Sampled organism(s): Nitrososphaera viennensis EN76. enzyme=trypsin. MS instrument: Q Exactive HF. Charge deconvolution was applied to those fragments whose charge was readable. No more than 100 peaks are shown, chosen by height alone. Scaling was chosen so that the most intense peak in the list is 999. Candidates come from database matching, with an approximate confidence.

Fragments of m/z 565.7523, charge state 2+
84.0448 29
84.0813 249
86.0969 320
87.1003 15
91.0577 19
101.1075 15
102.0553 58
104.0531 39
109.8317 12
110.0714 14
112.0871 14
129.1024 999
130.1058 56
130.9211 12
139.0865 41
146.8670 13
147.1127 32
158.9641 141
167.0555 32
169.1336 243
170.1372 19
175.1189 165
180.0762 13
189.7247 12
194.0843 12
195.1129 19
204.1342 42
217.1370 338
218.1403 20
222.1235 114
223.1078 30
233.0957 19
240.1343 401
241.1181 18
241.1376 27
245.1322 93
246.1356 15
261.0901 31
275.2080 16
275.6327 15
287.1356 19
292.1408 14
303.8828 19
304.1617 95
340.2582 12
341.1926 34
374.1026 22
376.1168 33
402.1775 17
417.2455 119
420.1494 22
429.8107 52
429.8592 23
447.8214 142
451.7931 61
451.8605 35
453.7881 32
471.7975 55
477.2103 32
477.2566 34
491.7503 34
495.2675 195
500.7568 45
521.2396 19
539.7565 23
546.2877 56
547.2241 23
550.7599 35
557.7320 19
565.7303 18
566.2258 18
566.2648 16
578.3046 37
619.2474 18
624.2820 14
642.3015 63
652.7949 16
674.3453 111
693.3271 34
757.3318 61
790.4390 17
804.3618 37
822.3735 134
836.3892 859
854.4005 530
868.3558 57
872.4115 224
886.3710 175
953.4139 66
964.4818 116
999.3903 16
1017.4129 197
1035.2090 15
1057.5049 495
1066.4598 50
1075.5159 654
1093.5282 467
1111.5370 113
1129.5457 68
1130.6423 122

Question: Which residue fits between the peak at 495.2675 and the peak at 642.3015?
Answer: That is a gap of 147.0340, so it matches methionine (M) with oxidation (residue mass 147.0354).

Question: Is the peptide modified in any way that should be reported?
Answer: Yes, the peptide is modified: oxidation on M5.

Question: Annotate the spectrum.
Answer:
| m/z | ion |
|---|---|
| 84.0448 | immonium E-H2O |
| 84.0813 | immonium K-NH3 |
| 86.0969 | immonium L/I |
| 87.1003 | immonium L/I M+1 |
| 101.1075 | immonium K |
| 102.0553 | immonium E |
| 104.0531 | immonium M |
| 110.0714 | immonium H |
| 129.1024 | y1-H2O |
| 130.1058 | y1-H2O M+1 |
| 147.1127 | y1 |
| 204.1342 | y2 |
| 217.1370 | a2 |
| 218.1403 | a2 M+1 |
| 245.1322 | b2 |
| 246.1356 | b2 M+1 |
| 341.1926 | y3 |
| 495.2675 | y5 |
| 578.3046 | y6-CH4SO |
| 642.3015 | y6 |
| 693.3271 | y7-CH4SO |
| 757.3318 | y7 |
| 822.3735 | y8-CH4SO |
| 868.3558 | y8-H2O |
| 886.3710 | y8 |
| 953.4139 | y9-CH4SO |
| 1017.4129 | y9 |

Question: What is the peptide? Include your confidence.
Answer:
1. IMEDM(+15.99)PGHGK | 0.99

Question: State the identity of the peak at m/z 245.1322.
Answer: The ion at m/z 245.1322 is b2, corresponding to the first 2 residues (IM), charge 1+.

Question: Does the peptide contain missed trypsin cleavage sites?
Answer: No.

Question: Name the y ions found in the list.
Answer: y1, y2, y3, y5, y6, y7, y8 and y9.

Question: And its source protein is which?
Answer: NADH-quinone oxidoreductase subunit M (nuoM, A0A060HPA2), residues 108 to 117.